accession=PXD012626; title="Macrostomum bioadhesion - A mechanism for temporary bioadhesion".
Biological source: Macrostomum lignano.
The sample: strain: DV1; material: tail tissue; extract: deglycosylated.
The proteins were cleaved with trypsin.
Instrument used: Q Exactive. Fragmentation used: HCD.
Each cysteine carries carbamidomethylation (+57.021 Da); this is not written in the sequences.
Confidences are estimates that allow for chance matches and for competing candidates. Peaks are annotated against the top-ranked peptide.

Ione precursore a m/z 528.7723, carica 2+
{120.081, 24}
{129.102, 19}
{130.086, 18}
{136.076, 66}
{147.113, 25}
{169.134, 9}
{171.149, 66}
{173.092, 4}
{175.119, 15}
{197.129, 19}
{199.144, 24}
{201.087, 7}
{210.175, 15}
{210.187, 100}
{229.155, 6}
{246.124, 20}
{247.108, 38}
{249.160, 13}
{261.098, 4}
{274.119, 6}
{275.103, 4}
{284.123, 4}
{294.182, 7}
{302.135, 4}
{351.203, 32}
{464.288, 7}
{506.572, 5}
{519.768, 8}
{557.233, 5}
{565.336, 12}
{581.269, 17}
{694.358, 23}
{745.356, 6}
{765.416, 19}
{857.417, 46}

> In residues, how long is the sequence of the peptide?
It contains 9 residues.

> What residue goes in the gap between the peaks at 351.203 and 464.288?
The gap comes to 113.085. The residue that fits is leucine or isoleucine (L/I), residue mass 113.084.

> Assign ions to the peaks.
147.113,y1 +K
294.182,y2 +F
351.203,y3 +G
464.288,y4 +I
565.336,y5 +T
765.416,y7 +AE
129.102,y1-H2O
130.086,y1-NH3
274.119,b2-H2O
275.103,b2-NH3
745.356,b7-H2O
519.768,p-H2O++
284.123,internal-AET-H2O
302.135,internal-AET
120.081,imm(F)
136.076,imm(Y)

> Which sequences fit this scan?
QYAETIGFK
P(correct): 99%

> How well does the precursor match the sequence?
Theory gives m/z 528.7717; the error is then +1.2 ppm.

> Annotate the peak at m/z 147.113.
The ion y1 accounts for m/z 147.113: the last residue (K), charge 1+.